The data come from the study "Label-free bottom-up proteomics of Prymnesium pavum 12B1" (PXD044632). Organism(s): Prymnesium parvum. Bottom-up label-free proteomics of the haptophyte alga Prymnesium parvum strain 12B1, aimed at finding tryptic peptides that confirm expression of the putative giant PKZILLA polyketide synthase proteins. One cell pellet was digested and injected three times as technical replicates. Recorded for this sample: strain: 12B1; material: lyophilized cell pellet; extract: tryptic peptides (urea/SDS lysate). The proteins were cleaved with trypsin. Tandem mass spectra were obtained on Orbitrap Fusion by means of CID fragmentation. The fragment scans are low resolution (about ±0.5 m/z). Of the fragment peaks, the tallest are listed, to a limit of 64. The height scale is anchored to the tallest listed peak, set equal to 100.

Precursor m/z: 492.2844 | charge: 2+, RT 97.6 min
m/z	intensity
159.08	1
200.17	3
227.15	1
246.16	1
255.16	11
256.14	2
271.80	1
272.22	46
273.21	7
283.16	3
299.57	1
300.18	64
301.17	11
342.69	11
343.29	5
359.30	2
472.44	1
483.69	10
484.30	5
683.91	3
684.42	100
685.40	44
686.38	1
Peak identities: y2 246.16, a2 272.22, b2-NH3 283.16, b2 300.18, y6²⁺ 342.69, y3 359.30, a4 484.30, y6 684.42, y6 M+1 685.40
Top candidate: WLPDILAR (confidence 99%)
Backbone bonds with an ion: 3 of 7 | Residues the ladder does not order: W1-L2, P3-I5, A7-R8